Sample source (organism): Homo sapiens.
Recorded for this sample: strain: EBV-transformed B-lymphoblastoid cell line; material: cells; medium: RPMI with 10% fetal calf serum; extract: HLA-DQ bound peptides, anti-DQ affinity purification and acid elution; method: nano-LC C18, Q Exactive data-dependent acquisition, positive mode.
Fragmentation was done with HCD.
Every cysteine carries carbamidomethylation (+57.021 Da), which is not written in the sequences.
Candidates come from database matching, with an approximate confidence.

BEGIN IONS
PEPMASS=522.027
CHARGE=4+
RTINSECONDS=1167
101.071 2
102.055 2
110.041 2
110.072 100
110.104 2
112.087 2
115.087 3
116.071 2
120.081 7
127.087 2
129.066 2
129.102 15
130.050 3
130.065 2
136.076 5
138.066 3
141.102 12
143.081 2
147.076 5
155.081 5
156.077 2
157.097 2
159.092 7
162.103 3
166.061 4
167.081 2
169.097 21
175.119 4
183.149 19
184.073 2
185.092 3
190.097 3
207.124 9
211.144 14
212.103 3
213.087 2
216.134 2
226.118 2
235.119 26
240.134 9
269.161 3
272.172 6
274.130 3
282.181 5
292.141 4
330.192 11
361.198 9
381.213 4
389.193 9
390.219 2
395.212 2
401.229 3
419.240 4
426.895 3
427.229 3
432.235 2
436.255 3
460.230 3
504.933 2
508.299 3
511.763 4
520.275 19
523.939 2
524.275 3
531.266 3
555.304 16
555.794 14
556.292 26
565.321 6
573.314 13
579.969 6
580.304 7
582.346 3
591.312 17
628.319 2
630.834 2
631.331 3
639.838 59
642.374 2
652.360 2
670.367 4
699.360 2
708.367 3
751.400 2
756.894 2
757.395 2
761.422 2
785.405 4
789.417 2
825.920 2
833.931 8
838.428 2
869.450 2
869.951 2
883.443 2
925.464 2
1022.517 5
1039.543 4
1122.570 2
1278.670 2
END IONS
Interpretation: HPLAPGPHPAAPSSWGPRPR
P(correct): 0.99
Formula: C95H141N31O23
Theoretical neutral mass: 2084.0817 Da
Explained intensity: 83%
From protein: Lymphocyte activation gene 3 protein (LAG3, P18627)
Position in protein: 78-97
Neutral mass: 2084.079 Da
Order not fixed by the main ion series: H1-P2, P12-W15, G16-R18
Fragment ions: 110.072 = imm(H) | 112.087 = imm(R-NH3) | 115.087 = int(AA-CO) | 127.087 = int(PG-CO) | 141.102 = int(AP-CO) | 143.081 = int(AA) | 155.081 = int(PG) | 157.097 = int(PS-CO) | 159.092 = imm(W) | 167.081 = int(PS-H2O) | 169.097 = int(AP) | 175.119 = y1 | 183.149 = int(PL-CO) | 185.092 = int(PS) | 207.124 = a2 | 211.144 = int(PL) | 226.118 = int(APG) | 235.119 = b2 | 240.134 = int(PAA) | 272.172 = y2 | 282.181 = int(PLA) | 292.141 = int(GPH) | 330.192 = b3-H2O | 389.193 = int(PGPH) | 395.212 = b8-H2O²⁺ | 401.229 = b4-H2O | 419.240 = b4 | 426.895 = y12³⁺ | 427.229 = y12³⁺ 13C | 436.255 = int(PLAPG) | 504.933 = y14³⁺ | 508.299 = y4-NH3 | 511.763 = y9-NH3²⁺ | 520.275 = y9²⁺ | 523.939 = y15³⁺ | 524.275 = y15³⁺ 13C | 555.304 = b6-H2O | 555.794 = y10²⁺ | 556.292 = y16³⁺ | 565.321 = y5-NH3 | 573.314 = b6 | 579.969 = y17³⁺ | 580.304 = y17³⁺ 13C | 582.346 = y5 | 591.312 = y11²⁺ | 630.834 = y12-H2O²⁺ | 631.331 = y12-NH3²⁺ | 639.838 = y12²⁺ | 642.374 = a7 | 652.360 = b7-H2O | 670.367 = b7 | 699.360 = y13-H2O²⁺ | 708.367 = y13²⁺ | 751.400 = y6-NH3 | 756.894 = y14²⁺ | 757.395 = y14²⁺ 13C | 785.405 = y15²⁺ | 789.417 = b8-H2O | 833.931 = y16²⁺ | 838.428 = y7-NH3 | 869.450 = y17²⁺ | 869.951 = y17²⁺ 13C | 925.464 = y8-NH3 | 1022.517 = y9-NH3 | 1039.543 = y9 | 1278.670 = y12